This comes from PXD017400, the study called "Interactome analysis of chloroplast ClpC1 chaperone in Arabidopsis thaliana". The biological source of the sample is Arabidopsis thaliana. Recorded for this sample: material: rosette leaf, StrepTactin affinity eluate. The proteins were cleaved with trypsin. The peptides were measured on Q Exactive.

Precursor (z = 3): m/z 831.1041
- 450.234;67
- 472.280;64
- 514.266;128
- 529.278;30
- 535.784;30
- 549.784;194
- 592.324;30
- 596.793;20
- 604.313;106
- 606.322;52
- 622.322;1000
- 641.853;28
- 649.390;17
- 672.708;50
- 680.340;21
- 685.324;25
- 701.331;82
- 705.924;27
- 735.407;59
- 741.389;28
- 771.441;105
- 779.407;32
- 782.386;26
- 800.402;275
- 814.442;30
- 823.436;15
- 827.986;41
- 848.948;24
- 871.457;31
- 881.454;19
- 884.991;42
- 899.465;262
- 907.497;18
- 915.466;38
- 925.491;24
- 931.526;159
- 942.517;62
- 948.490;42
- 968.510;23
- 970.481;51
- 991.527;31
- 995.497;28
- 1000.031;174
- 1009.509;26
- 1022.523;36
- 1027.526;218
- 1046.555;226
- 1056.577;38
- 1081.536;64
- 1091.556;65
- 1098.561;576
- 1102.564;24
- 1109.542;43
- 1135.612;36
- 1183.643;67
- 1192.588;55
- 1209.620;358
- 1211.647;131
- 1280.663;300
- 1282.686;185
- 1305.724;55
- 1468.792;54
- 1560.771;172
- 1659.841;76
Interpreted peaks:
622.322	y6
735.407	y7 +I
931.526	y9 +VP
1046.555	y10 +D
1209.620	y11 +Y
1280.663	y12 +A
529.278	b4
701.331	b6 +GD
800.402	b7 +V
899.465	b8 +V
450.234	b8^2
1027.526	b9 +Q
514.266	b9^2
1098.561	b10 +A
549.784	b10^2
1211.647	b11 +L
606.322	b11^2
1282.686	b12 +A
641.853	b12^2
1560.771	b14 +YD
1659.841	b15 +V
604.313	y6-H2O
814.442	y8-H2O
1192.588	y11-NH3
596.793	y11-NH3^2
782.386	b7-H2O
881.454	b8-H2O
1009.509	b9-H2O
1081.536	b10-NH3
Ranked matches:
* KWVDGDVVQALAYDVPIPGYGTK 0.99
PTMs: none; Elemental formula: C116H175N27O34; Precursor error: +4.4 ppm; Intensity explained: 77%; Bonds covered: 13 of 22; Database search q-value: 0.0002; Observed mass: 2490.290 Da; Stretches of unproven order: K1-D4, G5-D6, P18-K23